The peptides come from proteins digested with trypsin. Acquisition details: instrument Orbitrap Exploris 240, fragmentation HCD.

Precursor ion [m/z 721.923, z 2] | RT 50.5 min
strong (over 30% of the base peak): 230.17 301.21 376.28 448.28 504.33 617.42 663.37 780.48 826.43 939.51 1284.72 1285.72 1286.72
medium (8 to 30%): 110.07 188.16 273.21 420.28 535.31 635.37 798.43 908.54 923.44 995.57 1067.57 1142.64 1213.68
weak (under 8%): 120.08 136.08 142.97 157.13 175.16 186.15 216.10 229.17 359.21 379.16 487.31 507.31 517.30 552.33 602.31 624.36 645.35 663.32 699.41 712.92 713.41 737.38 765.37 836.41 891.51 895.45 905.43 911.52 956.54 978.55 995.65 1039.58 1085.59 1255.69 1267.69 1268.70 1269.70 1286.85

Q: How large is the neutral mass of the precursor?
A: 1441.831 Da. Working: subtract the proton mass 1.00728 from the m/z, then multiply by 2.

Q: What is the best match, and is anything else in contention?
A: (tmt)-AFSQYLQK(tmt)
Estimated confidence: high, 99%

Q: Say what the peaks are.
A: y1 376.28, y2 504.33, y3 617.42, y4 780.48, y5 908.54, y6 995.57, y7 1142.64, b1 301.21, b2 448.28, b3 535.31, b4 663.37, b5 826.43, b6 939.51, b7 1067.57, y2-NH3 487.31, y5-NH3 891.51, y6-NH3 978.55, b3-H2O 517.30, b4-H2O 645.35, a1 273.21, a2 420.28, a3 507.31, a4 635.37, a5 798.43, a6 911.52, a7 1039.58, parent-H2O^2 712.92, parent-NH3^2 713.41, SQ internal 216.10, SQY internal 379.16, immonium F 120.08, immonium Y 136.08, cleaved tag 230.17